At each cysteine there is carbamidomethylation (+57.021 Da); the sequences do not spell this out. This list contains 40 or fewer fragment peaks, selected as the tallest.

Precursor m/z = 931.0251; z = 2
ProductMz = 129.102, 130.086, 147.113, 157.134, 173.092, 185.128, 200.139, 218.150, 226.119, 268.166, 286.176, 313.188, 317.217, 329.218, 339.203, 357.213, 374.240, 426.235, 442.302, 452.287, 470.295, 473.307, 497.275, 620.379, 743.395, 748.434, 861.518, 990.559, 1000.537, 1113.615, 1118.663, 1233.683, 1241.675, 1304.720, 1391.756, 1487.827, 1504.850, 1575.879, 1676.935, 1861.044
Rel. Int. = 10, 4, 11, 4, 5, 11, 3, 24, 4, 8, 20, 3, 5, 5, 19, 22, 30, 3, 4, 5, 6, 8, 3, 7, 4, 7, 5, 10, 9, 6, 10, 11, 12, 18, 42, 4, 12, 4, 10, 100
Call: LATALSADKEIQFVGVAK (0.99)
Modifications: none
Formula: C84H141N21O26
Calculated monoisotopic mass: 1860.0357 Da
Explained intensity: 97%
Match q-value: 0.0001
From protein: Putative glyceraldehyde-3-phosphate dehydrogenase, phosphorylating (gap, A0A060HNE8)
Order not shown by the fragments: L1-A2
Peak identities:
129.102 → y1-H2O
130.086 → y1-NH3
147.113 → y1
157.134 → a2
173.092 → int. AT
185.128 → b2
200.139 → y2-H2O
218.150 → y2
268.166 → b3-H2O
286.176 → b3
317.217 → y3
329.218 → a4
339.203 → b4-H2O
357.213 → b4
374.240 → y4
442.302 → a5
452.287 → b5-H2O
470.295 → b5
473.307 → y5
620.379 → y6
743.395 → b8
748.434 → y7
861.518 → y8
990.559 → y9
1000.537 → b10
1113.615 → b11
1118.663 → y10
1233.683 → y11
1241.675 → b12
1304.720 → y12
1391.756 → y13
1487.827 → b14
1504.850 → y14
1575.879 → y15
1676.935 → y16
1861.044 → p

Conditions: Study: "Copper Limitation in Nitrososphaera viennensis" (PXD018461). The biological material was derived from Nitrososphaera viennensis EN76. Sample details: strain: EN76; material: cells; treatment: copper limitation (TETA chelator); time: 13 days; extract: TRIzol protein extract. Proteolysis was carried out with trypsin. The instrument in this experiment was Q Exactive Plus. The software merged each recognised isotope cluster into one peak at charge 1.